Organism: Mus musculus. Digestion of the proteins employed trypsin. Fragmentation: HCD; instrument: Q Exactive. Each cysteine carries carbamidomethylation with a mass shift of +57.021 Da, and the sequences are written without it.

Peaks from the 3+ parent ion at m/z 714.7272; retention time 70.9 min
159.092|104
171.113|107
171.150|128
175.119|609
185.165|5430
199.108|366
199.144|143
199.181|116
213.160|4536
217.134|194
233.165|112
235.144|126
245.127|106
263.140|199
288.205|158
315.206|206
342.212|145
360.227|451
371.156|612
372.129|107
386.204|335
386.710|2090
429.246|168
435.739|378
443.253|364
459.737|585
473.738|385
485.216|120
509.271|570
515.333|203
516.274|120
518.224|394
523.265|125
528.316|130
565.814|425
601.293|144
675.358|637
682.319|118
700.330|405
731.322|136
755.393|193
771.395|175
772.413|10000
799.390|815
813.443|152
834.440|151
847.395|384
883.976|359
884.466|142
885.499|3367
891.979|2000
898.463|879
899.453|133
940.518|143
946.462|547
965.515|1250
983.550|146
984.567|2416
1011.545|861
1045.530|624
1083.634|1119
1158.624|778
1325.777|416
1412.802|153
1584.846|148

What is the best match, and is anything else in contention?
* VIFPTGDSK(gg)VVLPCNLLR | 99%

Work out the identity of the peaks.
y6 = 772.41, a2 = 185.17, b2 = 213.16, y7 = 885.50, y8 = 984.57, y6²⁺ = 386.71, y15²⁺ = 891.98, y16²⁺ = 965.52, y9 = 1083.63, b10 = 1158.62, y5 = 675.36, int PTGD = 371.16, y1 = 175.12, b3 = 360.23, y10 = 1325.78, int PTGDSK(gg) = 700.33, int PT = 199.11, y7²⁺ = 443.25, y4 = 515.33, int FP-CO = 217.13, y6-NH3 = 755.39, int SK(gg)V = 429.25, y2 = 288.21, y11 = 1412.80, y13 = 1584.85, int K(gg)V = 342.21, int VV = 199.14, int SK(gg)VV = 528.32, int VV-CO = 171.15, int LPCN = 485.22, int PT-CO = 171.11, int FP = 245.13